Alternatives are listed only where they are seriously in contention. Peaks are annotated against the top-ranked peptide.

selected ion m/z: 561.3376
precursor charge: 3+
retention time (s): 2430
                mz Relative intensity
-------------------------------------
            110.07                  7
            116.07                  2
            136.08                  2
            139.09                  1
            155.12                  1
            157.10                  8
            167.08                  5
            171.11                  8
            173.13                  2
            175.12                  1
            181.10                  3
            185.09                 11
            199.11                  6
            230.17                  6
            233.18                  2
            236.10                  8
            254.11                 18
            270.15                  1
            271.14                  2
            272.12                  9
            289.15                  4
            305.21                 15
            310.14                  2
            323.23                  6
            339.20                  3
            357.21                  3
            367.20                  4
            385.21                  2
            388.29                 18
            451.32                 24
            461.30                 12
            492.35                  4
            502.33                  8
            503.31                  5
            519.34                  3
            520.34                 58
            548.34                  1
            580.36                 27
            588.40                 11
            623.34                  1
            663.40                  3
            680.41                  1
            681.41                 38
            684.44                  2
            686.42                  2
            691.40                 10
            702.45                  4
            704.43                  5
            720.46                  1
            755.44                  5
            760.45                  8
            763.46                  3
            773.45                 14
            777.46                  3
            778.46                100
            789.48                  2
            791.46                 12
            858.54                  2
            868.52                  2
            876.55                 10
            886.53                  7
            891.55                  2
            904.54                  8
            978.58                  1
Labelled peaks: 157.10 PS-CO internal; 167.08 PS-H2O internal; 171.11 PT-CO internal; 181.10 PT-H2O internal; 185.09 PS internal; 199.11 PT internal; 254.11 PSS-H2O internal; 272.12 PSS internal; 305.21 whole tag; 385.21 PSSL internal; 451.32 y1; 492.35 a2; 502.33 b2-H2O; 503.31 b2-NH3; 520.34 b2; 580.36 y2; 663.40 y3-H2O; 681.41 y3; 686.42 b4-H2O; 704.43 b4; 760.45 y4-H2O; 763.46 a5; 773.45 b5-H2O; 778.46 y4; 789.48 y9-NH3 2+; 791.46 b5; 876.55 a6; 886.53 b6-H2O; 891.55 y5; 904.54 b6; 978.58 y6
Proposed peptide: SK(+304.21)PSSLPTEK(+304.21)
Posterior probability: 99%
Mods: a TMTpro tag on K2 and a TMTpro tag on K10 | Formula: C62[13C]14H130N14[15N]4O23 | Monoisotopic mass: 1680.9907 Da | Matched intensity: 76% | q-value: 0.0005 | Observed mass: 1680.991 Da | Residues whose order the peaks leave open: S1-K2, P3-S4

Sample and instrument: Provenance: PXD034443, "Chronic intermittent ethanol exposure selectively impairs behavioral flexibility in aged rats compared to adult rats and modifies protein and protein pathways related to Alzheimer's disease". Sample source (organism): Rattus norvegicus. The proteins had been digested by trypsin. Instrument for these spectra: Q Exactive HF.